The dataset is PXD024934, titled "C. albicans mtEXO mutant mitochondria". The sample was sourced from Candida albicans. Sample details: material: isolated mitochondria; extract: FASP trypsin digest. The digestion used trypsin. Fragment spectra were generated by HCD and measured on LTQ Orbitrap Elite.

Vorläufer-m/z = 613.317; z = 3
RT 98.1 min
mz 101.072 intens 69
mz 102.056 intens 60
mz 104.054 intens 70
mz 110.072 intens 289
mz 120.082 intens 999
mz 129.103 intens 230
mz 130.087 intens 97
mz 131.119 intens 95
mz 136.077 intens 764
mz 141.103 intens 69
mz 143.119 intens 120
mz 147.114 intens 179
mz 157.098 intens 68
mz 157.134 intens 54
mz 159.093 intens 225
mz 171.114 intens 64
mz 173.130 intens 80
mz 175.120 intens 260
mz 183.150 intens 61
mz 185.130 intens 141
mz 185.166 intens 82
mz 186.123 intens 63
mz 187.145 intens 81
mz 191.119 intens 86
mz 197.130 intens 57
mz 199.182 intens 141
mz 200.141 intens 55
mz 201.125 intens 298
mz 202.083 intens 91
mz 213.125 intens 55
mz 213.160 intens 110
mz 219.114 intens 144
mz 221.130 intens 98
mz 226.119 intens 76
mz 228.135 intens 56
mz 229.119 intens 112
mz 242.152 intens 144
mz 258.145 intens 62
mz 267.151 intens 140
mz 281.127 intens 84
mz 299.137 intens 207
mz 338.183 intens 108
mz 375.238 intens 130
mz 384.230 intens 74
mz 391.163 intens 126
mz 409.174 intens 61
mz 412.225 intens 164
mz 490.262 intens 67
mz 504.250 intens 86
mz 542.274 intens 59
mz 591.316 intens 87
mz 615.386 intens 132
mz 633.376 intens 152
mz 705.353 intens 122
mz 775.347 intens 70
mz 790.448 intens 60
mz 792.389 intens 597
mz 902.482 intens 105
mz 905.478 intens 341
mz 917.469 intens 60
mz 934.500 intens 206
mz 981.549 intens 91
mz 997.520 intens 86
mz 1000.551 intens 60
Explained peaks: y1 +R 175.120, y3 +VT 375.238, y4 +D 490.262, y5 +T 591.316, y6 +N 705.353, y7 +S 792.389, y8 +I 905.478, b4 409.174, y7-NH3 775.347, y9-H2O 1000.551, b4-H2O 391.163, b5-H2O 504.250, internal PSN-H2O 281.127, internal PSN 299.137, imm Y 136.077
What it could be:
#1 SGYTLPSNIISNTDVTR, probability 99%
Mods: none
Formula: C78H128N22O29
Matched intensity: 33%
Bonds covered: 8 of 16
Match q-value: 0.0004